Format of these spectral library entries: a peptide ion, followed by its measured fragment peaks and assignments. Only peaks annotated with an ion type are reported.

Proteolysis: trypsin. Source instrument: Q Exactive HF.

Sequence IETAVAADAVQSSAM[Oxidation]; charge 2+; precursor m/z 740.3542
166.053:1.000 <y1>
173.092:0.163 <y2-CH4SO>
215.139:0.165 <a2>
237.090:0.586 <y2>
243.134:0.312 <b2>
272.160:0.112 <int. TAV>
324.122:0.226 <y3>
326.171:0.132 <b3-H2O>
344.181:0.178 <b3>
397.208:0.267 <b4-H2O>
401.203:0.196 <int. ETAV>
411.154:0.336 <y4>
415.218:0.205 <b4>
514.287:0.211 <b5>
521.203:0.223 <y5-H2O>
539.213:0.425 <y5>
585.324:0.149 <b6>
638.278:0.133 <y6>
771.386:0.137 <b8>
824.413:0.133 <b9-H2O>
842.424:0.237 <b9>
Posterior probability: 0.99

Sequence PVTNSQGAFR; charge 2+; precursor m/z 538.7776
169.134:0.592 <a2>
175.119:0.051 <y1>
197.129:0.258 <b2>
201.124:0.031 <int. VT>
216.098:0.024 <int. TN>
298.176:0.070 <b3>
412.219:0.024 <b4>
450.246:0.101 <y4>
529.773:0.094 <parent-H2O²⁺>
530.268:0.053 <parent-NH3²⁺>
578.305:0.074 <y5>
665.336:0.165 <y6>
762.353:0.023 <y7-NH3>
779.379:0.220 <y7>
862.419:0.034 <y8-H2O>
863.403:0.067 <y8-NH3>
880.427:1.000 <y8>
962.476:0.045 <y9-NH3>
979.495:0.209 <y9>
Posterior probability: 0.99